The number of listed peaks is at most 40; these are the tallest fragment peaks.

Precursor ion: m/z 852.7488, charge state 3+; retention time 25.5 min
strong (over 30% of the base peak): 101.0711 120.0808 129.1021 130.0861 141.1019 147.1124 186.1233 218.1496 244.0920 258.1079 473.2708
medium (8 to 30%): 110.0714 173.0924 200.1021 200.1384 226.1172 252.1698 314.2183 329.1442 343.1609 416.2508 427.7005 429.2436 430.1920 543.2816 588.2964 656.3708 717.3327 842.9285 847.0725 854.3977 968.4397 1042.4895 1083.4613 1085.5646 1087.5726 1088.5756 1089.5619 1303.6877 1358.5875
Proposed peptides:
  (+57.02)-KKDQVTAQEIFQDNHEDGPTAK, probability 0.80
Fragment assignments: 101.0711 (imm. Q), 110.0714 (imm. H), 120.0808 (imm. F), 129.1021 (y1-H2O), 130.0861 (y1-NH3), 147.1124 (y1), 173.0924 (int(TA)), 186.1233 (b1), 200.1021 (int(AQ)), 200.1384 (y2-H2O), 218.1496 (y2), 244.0920 (int(DQ)), 258.1079 (int(QE)), 314.2183 (b2), 329.1442 (int(AQE)), 343.1609 (int(DQV)), 416.2508 (y4), 427.7005 (y8++), 429.2436 (b3), 430.1920 (int(TAQE)), 473.2708 (y5), 543.2816 (b9++), 588.2964 (y6), 656.3708 (b5), 717.3327 (y7), 847.0725 (parent-NH3+++), 854.3977 (y8), 968.4397 (y9), 1042.4895 (b17++), 1083.4613 (y10), 1085.5646 (b9), 1358.5875 (y12)

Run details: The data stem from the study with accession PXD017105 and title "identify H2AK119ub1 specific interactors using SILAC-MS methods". Sample species: Homo sapiens. enzyme=trypsin. How were the spectra acquired? On Q Exactive, using HCD.